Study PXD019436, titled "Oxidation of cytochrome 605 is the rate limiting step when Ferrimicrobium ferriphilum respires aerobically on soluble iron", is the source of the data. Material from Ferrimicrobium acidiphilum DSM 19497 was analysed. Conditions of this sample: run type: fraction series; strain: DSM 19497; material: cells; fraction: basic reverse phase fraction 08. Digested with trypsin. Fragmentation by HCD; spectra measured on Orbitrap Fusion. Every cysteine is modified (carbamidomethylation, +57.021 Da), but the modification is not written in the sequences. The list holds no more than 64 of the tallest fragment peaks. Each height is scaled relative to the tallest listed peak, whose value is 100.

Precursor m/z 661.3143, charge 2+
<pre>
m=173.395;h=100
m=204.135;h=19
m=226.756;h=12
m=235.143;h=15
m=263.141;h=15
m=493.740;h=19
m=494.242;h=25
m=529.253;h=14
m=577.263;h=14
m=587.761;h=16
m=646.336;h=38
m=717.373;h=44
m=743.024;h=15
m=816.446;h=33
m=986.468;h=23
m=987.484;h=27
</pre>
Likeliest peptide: VGDSM(ox)VAGQAWGK (90%)
Mods: oxidation on M5; Mass error: +0.6 ppm; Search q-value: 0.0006; Measured neutral mass: 1320.614 Da; Order not fixed by the main ion series: V1-M5, G8-W11, G12-K13
Peaks accounted for:
<pre>
m=173.395;h=100 ?
m=204.135;h=19 y2
m=226.756;h=12 ?
m=235.143;h=15 ?
m=263.141;h=15 ?
m=493.740;h=19 ?
m=494.242;h=25 ?
m=529.253;h=14 ?
m=577.263;h=14 ?
m=587.761;h=16 ?
m=646.336;h=38 y6
m=717.373;h=44 y7
m=743.024;h=15 ?
m=816.446;h=33 y8
m=986.468;h=23 ?
m=987.484;h=27 ?
</pre>